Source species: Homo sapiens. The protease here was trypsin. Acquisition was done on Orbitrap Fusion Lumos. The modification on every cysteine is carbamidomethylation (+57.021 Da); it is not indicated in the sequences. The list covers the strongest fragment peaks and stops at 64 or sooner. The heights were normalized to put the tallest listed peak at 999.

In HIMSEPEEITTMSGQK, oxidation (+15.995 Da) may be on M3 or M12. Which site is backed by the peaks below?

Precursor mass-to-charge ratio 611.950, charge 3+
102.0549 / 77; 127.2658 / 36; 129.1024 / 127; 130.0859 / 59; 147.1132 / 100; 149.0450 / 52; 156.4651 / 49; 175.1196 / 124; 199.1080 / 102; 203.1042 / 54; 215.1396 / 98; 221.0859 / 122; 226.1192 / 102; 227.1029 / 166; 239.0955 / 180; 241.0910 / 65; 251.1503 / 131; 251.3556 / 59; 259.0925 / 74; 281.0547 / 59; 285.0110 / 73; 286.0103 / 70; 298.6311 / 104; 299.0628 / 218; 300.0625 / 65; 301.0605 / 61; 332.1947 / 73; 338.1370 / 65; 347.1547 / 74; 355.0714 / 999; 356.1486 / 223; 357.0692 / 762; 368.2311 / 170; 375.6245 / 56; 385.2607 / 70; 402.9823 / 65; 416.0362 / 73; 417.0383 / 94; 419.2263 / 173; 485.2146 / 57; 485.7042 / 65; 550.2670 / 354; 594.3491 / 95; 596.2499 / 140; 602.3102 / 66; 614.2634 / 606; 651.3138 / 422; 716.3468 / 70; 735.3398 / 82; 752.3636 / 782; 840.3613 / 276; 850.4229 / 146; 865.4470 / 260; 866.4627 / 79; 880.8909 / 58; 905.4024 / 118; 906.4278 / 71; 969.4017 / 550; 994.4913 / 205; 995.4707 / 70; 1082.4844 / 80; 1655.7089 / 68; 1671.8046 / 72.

The assignment to M3 agrees with b5+ at 614.2634, y7+ at 752.3636 and b8+ at 969.4017, while the assignment to M12 does not. Result: site M3, HIM(+15.99)SEPEEITTMSGQK.

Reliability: 0.99
Peak identities:
102.0549 → imm. E
129.1024 → y1-H2O+
130.0859 → y1-NH3+
147.1132 → y1+
199.1080 → internal EP-CO
203.1042 → internal TT
215.1396 → internal IT
227.1029 → internal EP
251.1503 → b2+
259.0925 → internal EE
298.6311 → b5-H2O++
332.1947 → y3+
338.1370 → internal EPE-H2O
347.1547 → b6-H2O++
356.1486 → internal EPE
419.2263 → y4+
485.2146 → b4+
550.2670 → y5+
596.2499 → b5-H2O+
614.2634 → b5+
651.3138 → y6+
735.3398 → y7-NH3+
752.3636 → y7+
840.3613 → b7+
865.4470 → y8+
905.4024 → b8-CH4SO+
969.4017 → b8+
994.4913 → y9+
1082.4844 → b9+